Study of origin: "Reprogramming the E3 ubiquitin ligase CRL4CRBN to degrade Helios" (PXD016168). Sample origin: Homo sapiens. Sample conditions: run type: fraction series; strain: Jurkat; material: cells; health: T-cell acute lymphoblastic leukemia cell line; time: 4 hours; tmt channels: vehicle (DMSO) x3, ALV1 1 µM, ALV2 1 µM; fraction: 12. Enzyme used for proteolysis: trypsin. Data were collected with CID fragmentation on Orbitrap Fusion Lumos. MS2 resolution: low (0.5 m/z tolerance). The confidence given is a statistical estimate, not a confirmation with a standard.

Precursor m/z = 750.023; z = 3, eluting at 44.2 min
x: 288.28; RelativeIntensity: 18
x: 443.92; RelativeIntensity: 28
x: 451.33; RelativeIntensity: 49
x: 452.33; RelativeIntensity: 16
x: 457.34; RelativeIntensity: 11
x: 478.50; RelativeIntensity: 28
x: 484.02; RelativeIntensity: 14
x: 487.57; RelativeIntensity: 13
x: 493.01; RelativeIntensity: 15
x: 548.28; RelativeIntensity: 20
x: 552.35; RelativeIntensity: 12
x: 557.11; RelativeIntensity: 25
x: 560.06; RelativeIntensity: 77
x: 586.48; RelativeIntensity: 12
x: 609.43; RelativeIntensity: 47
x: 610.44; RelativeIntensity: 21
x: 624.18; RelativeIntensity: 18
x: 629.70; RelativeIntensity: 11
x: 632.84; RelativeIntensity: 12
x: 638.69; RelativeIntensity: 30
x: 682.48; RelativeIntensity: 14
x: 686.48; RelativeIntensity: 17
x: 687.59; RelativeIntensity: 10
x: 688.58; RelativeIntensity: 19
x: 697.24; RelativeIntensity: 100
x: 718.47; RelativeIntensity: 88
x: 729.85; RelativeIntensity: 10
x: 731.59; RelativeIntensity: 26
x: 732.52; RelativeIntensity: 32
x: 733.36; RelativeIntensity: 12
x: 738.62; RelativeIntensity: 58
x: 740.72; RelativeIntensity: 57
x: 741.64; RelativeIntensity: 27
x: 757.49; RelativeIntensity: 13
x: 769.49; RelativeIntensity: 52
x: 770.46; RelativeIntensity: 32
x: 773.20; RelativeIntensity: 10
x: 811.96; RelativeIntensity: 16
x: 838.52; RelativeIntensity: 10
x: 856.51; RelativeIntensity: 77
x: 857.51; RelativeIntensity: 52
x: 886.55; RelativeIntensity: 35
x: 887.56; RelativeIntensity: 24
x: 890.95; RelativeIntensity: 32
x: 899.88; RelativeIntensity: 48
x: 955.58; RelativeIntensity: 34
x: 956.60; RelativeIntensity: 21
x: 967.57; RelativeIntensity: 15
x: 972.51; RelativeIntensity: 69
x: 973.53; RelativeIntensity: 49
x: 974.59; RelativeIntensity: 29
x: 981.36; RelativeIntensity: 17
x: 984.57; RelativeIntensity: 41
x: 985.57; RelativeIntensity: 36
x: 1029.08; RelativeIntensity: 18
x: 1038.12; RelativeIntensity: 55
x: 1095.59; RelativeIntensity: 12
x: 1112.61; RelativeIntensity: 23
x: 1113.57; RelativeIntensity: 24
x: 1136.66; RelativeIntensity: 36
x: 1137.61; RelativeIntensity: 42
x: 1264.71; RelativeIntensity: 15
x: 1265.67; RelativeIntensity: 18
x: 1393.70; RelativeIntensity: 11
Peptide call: [TMT6plex]-VQEGNESYQQSC[Carbamidomethyl]GTYLR, 99%
Modified residues: a TMT 6/10/11-plex tag on the N-terminus and carbamidomethylation on C12
Molecular formula: C91[13C]4H147N26[15N]O34S
Calculated mass: 2247.0429 Da
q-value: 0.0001
Protein match: B-cell antigen receptor complex-associated protein alpha chain (CD79A, P11912)
Position in protein: 108-124
Protein's organism: Homo sapiens
Precursor neutral mass: 2247.047 Da
Residues the ladder does not order: V1-Q2, G4-N5, L16-R17
Peak labels:
b10^2+ 697.24
b8-H2O^2+ 560.06
y7 856.51
b11^2+ 740.72
y7 M+1 857.51
y6 769.49
y3 451.33
b14^2+ 899.88
y5 609.43
y8 984.57
b8 1136.66
b6 886.55
b7-H2O 955.58
y6 M+1 770.46
y10^2+ 638.69
b11-H2O^2+ 731.59
y9^2+ 557.11
b6 M+1 887.56
y9 1112.61
b7-H2O M+1 956.60
y5 M+1 610.44
y2 288.28
b15^2+ 981.36
y3 M+1 452.33
b9 1264.71
y8^2+ 493.01
y8-NH3 967.57
y8-H2O^2+ 484.02
b5 757.49
y4 552.35
b3 586.48
y9-NH3 1095.59
b9^2+ 632.84
b2 457.34
y7-H2O 838.52